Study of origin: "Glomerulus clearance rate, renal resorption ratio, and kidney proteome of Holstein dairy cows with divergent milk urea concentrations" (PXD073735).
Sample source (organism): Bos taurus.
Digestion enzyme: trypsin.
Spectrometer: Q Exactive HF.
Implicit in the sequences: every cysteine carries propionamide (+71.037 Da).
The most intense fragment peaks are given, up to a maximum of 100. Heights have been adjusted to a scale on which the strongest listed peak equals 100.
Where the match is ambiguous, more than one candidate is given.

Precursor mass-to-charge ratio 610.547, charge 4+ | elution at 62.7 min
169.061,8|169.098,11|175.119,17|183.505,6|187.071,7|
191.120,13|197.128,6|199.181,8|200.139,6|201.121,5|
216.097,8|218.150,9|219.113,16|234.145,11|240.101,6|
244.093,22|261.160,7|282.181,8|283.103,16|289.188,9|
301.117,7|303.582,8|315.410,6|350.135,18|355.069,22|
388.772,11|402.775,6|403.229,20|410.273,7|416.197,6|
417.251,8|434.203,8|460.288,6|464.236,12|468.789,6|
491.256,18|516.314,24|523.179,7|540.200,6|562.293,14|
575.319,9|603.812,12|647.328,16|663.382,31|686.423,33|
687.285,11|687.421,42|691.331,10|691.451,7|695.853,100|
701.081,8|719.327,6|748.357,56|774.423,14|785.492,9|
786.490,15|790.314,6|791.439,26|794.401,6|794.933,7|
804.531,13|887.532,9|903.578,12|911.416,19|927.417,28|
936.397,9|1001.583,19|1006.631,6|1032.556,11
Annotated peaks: 695.853 -> y12 2+, 350.135 -> b3, 175.119 -> y1, 647.328 -> y11 2+, 464.236 -> y12 3+, 603.812 -> y10 2+, 1032.556 -> y9, 575.319 -> y5, 936.397 -> b8, 460.288 -> y4
Assignment: YADLTEDQLPSCESLKDTIAR - highly likely
Modified residues: only the fixed ones
Theoretical neutral mass: 2438.1635 Da
Matched intensity: 22%
Bonds covered: 9 of 20
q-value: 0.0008
Source protein: Phosphoglycerate mutase 1 (PGAM1, Q3SZ62)